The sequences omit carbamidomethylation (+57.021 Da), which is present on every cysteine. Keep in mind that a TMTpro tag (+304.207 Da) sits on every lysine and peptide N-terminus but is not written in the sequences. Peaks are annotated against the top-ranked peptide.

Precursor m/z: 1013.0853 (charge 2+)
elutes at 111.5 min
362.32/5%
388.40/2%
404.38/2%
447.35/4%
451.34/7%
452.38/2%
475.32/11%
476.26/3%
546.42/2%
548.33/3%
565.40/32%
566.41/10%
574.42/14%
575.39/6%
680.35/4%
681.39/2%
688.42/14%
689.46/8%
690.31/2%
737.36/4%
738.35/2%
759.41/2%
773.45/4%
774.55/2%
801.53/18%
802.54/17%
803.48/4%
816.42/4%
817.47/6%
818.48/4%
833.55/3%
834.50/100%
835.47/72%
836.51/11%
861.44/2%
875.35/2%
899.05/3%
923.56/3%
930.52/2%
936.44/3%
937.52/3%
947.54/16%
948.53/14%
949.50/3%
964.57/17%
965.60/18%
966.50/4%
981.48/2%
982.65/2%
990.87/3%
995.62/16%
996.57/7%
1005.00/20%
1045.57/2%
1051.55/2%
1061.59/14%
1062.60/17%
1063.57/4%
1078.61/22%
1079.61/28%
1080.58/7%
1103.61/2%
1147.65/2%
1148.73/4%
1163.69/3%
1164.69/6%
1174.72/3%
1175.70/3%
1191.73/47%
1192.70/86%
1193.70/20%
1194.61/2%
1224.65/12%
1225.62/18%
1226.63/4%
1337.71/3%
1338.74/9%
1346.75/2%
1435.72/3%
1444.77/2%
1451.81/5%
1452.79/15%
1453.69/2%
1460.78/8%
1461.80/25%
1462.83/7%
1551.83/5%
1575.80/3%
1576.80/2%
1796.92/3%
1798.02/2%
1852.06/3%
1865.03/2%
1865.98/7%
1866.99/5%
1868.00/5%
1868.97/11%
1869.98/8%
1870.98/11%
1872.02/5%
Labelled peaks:
* 362.32 = b1
* 447.35 = a2
* 451.34 = y1
* 452.38 = y1 13C
* 475.32 = b2
* 476.26 = b2 13C
* 546.42 = a3
* 548.33 = y2-NH3
* 565.40 = y2
* 566.41 = y2 13C
* 574.42 = b3
* 575.39 = b3 13C
* 680.35 = y3
* 681.39 = y3 13C
* 688.42 = b4
* 689.46 = b4 13C
* 737.36 = y4
* 738.35 = y4 13C
* 773.45 = a5
* 801.53 = b5
* 816.42 = y5-H2O
* 817.47 = y5-NH3
* 818.48 = y5-NH3 13C
* 834.50 = y5
* 930.52 = y6-NH3
* 947.54 = y6
* 964.57 = b6
* 1061.59 = y7
* 1078.61 = b7
* 1163.69 = a8
* 1174.72 = b8-NH3
* 1191.73 = b8
* 1224.65 = y8
* 1337.71 = y9
* 1451.81 = y10
* 1460.78 = b11
Peptide call: GLVNLYNLPGDNK, 99%
Chemical formula: C79[13C]14H151N19[15N]4O26
Calculated monoisotopic mass: 2024.1552 Da
Explained intensity: 43%
From protein: Mediator of RNA polymerase II transcription subunit 1 (MED1, Q15648)
Location: 156-168
Taxon: Homo sapiens
Observed mass: 2024.156 Da

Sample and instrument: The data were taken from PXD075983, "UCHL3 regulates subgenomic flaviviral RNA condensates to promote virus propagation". Species of origin: Homo sapiens. The study asks which host proteins associate with Zika virus subgenomic flaviviral RNA (sfRNA) during infection. HEK293 cells expressing a BoxB-tagged sfRNA or a control RNA motif together with the BASU biotin ligase were infected with Zika virus or mock-infected, and biotinylated proteins were captured on streptavidin and quantified by isobaric-labelled LC-MS/MS. Biotin-labelled proteins captured on streptavidin magnetic beads, eluted by boiling, digested, TMT labelled, peptides fractionated; LC-MS/MS on Q Exactive Orbitrap. Enzyme: trypsin. Instrument = Q Exactive HF; fragmentation = CID. Low-resolution MS/MS; allow 0.5 m/z on fragment masses.